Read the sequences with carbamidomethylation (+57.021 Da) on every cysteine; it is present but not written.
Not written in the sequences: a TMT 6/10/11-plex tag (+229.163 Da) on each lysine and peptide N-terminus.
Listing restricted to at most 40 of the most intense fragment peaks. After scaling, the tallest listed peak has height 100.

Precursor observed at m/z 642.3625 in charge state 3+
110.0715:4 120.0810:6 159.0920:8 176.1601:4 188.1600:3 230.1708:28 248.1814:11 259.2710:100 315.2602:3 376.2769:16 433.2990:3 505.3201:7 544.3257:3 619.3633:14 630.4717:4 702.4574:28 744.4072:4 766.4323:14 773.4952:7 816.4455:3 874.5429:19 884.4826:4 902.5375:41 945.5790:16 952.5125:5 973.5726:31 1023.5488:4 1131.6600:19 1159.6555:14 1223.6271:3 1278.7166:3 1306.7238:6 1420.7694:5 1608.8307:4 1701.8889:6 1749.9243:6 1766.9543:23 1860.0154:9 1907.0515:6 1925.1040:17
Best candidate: KDAEAWFNEK [0.99]
Mods: only the fixed ones | Theoretical neutral mass: 1924.0663 Da | Error: -0.3 ppm | Matched intensity: 57% | Bond coverage: 8 of 9 | Order not shown by the fragments: K1-D2
Matched peaks: b4 = 902.5375, b5 = 973.5726, whole tag = 230.1708, b2 = 702.4574, a6 = 1131.6600, a4 = 874.5429, y1 = 376.2769, a5 = 945.5790, y4 = 766.4323, b6 = 1159.6555, y3 = 619.3633, immonium W = 159.0920, y2 = 505.3201, b3 = 773.4952, immonium F = 120.0810, b7 = 1306.7238, y5 = 952.5125, b8 = 1420.7694, y6 = 1023.5488, y8 = 1223.6271

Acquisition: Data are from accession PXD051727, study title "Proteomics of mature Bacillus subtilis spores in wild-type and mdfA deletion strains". Sample species: Bacillus subtilis PY79. Recorded for this sample: strain: PY79; material: mature spores; extract: high pH reversed-phase peptide fraction; fraction: 5. Proteolysis: trypsin. MS used: Orbitrap Fusion.